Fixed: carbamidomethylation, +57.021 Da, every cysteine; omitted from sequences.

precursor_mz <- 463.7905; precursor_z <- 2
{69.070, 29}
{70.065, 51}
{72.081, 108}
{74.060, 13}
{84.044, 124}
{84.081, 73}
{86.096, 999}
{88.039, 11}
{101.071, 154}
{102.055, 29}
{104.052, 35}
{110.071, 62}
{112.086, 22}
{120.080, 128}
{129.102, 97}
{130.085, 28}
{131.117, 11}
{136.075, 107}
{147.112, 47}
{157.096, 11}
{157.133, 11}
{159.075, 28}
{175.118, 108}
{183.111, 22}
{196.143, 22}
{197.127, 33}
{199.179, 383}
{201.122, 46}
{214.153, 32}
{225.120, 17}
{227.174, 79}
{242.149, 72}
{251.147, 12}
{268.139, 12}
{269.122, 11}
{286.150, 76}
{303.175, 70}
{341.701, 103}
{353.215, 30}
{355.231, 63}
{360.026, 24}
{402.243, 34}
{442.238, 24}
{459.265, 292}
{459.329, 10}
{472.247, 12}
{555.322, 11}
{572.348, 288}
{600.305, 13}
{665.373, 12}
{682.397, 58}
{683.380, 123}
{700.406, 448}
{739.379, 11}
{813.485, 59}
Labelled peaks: y1 = 175.118 | y2 = 303.175 | y3 = 402.243 | y4 = 459.265 | y5 = 572.348 | y6 = 700.406 | y7 = 813.485 | b2 = 227.174 | b3 = 355.231 | y2-NH3 = 286.150 | y4-NH3 = 442.238 | y5-NH3 = 555.322 | y6-NH3 = 683.380 | a2 = 199.179 | int GV-CO = 129.102 | int GV = 157.096 | int IQ-CO = 214.153 | int IQ = 242.149 | imm(V) = 72.081 | imm(Q-NH3) = 84.044 | imm(L/I) = 86.096 | imm(Q) = 101.071 | imm(R-NH3) = 112.086
Ranking:
1. IIQLGVQR, near certain
Mods: none
Mass error: -4.8 ppm
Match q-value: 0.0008

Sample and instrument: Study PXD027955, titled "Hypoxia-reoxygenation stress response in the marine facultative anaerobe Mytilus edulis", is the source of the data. The biological source of the sample is Mytilus edulis. Enzymatic digestion was performed using trypsin. The instrument in this experiment was Q Exactive.